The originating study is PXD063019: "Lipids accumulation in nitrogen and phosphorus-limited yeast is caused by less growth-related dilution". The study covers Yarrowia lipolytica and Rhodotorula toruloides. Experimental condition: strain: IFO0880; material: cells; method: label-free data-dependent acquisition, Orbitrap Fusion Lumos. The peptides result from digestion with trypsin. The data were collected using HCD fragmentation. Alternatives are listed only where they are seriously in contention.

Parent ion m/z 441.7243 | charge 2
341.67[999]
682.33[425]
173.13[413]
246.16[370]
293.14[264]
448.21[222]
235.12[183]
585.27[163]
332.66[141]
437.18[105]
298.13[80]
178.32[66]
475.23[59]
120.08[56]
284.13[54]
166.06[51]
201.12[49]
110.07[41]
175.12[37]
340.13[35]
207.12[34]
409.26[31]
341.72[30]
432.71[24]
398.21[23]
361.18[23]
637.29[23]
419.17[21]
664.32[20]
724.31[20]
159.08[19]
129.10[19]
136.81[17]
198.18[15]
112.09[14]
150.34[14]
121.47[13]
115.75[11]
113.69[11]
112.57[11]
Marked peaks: 175.12: y(1), 246.16: y(2), 361.18: y(3), 448.21: y(4), 585.27: y(5), 293.14: y(5) 2+, 682.33: y(6), 341.67: y(6) 2+, 398.21: y(7) 2+, 201.12: b(2), 637.29: b(6), 284.13: y(5)-H2O 2+, 664.32: y(6)-H2O, 332.66: y(6)-H2O 2+, 173.13: a(2), 432.71: p-H2O 2+, 207.12: internal PH-CO, 235.12: internal PH, 340.13: internal HSD, 437.18: internal PHSD, 110.07: imm. H, 112.09: imm. R-NH3
Sequences that fit:
1. SLPHSDAR, 0.99
Chemical formula: C36H59N13O13; Monoisotopic mass: 881.4355 Da; Precursor error: -1.7 ppm